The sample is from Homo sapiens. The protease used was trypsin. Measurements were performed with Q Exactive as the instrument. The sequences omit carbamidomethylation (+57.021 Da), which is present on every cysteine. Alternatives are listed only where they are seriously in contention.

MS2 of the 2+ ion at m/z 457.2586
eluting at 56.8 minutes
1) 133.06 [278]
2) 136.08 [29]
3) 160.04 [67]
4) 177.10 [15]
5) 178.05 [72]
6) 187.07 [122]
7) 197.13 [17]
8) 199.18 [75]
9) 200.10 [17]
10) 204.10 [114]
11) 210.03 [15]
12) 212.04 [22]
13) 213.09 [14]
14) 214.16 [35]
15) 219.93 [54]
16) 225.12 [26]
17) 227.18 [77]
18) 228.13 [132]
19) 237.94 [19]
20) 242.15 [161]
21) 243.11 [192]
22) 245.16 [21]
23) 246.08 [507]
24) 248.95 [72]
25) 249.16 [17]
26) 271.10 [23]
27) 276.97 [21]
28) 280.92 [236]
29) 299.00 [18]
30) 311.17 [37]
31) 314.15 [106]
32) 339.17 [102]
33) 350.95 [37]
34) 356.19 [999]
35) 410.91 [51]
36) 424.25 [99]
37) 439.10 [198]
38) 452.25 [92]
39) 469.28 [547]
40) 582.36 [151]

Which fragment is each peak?
y1 +N 133.06 | y2 +A 204.10 | b2 +IN 228.13 | b3 +Q 356.19 | b4 +I 469.28 | b5 +L 582.36 | y2-NH3 187.07 | y3-H2O 314.15 | b3-NH3 339.17 | b4-NH3 452.25 | IL-CO internal 199.18 | QA internal 200.10 | QI-CO internal 214.16 | IL internal 227.18 | QI internal 242.15 | NQ internal 243.11

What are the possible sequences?
INQILQAN [99%]

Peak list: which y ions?
y1 and y2.